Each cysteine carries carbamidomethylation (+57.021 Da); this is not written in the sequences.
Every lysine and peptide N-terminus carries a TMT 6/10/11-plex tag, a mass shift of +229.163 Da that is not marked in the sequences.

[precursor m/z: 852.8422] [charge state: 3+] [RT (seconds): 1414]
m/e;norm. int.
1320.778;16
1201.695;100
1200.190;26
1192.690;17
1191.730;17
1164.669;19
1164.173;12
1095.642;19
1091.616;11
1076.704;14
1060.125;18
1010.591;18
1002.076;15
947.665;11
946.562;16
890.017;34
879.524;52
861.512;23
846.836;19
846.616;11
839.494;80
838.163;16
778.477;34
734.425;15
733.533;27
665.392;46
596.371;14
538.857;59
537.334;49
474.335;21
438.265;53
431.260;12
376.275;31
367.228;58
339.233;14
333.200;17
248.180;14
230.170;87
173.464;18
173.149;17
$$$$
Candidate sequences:
1. HAVQLTPLFEDETIKK (fairly confident)
Molecular formula: C109[13C]12H197N24[15N]3O32
Theoretical neutral mass: 2555.4932 Da
Mass error: +4.5 ppm
Explained intensity: 78%
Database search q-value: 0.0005
Fragment matches: 230.170: intact tag, 333.200: b4(2+), 339.233: a1, 367.228: b1, 376.275: y1, 431.260: b6-H2O(2+), 438.265: b2, 474.335: y4(2+), 537.334: b3, 538.857: y5(2+), 596.371: y6(2+), 665.392: b4, 733.533: y2, 734.425: y8(2+), 778.477: b5, 839.494: y10(2+), 846.616: y3, 846.836: precursor-H2O(3+), 861.512: b6-H2O, 879.524: b6, 890.017: y11(2+), 946.562: y12(2+), 947.665: y4, 1002.076: y13-NH3(2+), 1010.591: y13(2+), 1060.125: y14(2+), 1076.704: y5, 1095.642: y15(2+), 1191.730: y6, 1320.778: y7

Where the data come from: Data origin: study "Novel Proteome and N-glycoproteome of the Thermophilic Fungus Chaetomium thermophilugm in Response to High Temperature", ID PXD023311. Derived from Thermochaetoides thermophila. Experimental condition: strain: CGMCC 3.17990; material: mycelium; medium: CCM medium; time: 3 days growth; temperature: 30, 50 and 55 °C mixed in one TMT set; fraction: 5. Protein cleavage by trypsin. Instrument = Q Exactive Plus; fragmentation = HCD.